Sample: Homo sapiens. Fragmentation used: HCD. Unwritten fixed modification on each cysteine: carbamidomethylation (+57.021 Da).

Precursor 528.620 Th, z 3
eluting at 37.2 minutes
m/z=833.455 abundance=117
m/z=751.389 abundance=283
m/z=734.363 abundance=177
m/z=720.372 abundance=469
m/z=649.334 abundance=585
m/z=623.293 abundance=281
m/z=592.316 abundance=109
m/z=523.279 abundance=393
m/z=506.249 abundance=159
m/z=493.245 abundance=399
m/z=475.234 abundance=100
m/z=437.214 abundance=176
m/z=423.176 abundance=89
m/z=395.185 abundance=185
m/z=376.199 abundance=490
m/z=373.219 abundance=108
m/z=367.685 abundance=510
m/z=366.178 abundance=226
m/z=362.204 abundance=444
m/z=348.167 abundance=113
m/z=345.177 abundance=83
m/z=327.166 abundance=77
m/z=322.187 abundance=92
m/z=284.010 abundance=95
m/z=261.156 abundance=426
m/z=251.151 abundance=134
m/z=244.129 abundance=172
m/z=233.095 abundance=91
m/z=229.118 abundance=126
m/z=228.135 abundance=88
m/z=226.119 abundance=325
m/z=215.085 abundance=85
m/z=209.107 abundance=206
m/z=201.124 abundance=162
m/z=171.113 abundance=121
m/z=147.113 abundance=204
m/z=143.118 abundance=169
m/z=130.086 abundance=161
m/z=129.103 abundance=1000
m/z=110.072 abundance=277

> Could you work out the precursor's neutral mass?
Computed: 1582.838 Da. Method: (m/z − 1.00728) × 3.

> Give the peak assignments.
147.11 y1 +K
261.16 y2 +N
362.20 y3 +T
493.25 y4 +M
592.32 y5 +V
649.33 y6 +G
720.37 y7 +A
833.46 y8 +I
523.28 b4
751.39 b6 +LD
376.20 b6²⁺
129.10 y1-H2O
130.09 y1-NH3
244.13 y2-NH3
345.18 y3-NH3
475.23 y4-H2O
506.25 b4-NH3
734.36 b6-NH3
367.69 b6-NH3²⁺
201.12 internal-LD-CO
215.09 internal-MT-H2O
228.14 internal-AGV
229.12 internal-LD
233.10 internal-MT
251.15 internal-HL
322.19 internal-AHL
366.18 internal-HLD
395.19 internal-WAH
437.21 internal-AHLD
110.07 immonium H

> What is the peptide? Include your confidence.
KWAHLDIAGVMTNK
Estimated probability: 0.90

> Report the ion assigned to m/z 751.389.
m/z 751.389: b6, the first 6 residues (KWAHLD), charge 1+.

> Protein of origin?
Cytosol aminopeptidase (LAP3, P28838), residues 476 to 489.

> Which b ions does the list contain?
b4 and b6.

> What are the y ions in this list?
y1, y2, y3, y4, y5, y6, y7 and y8.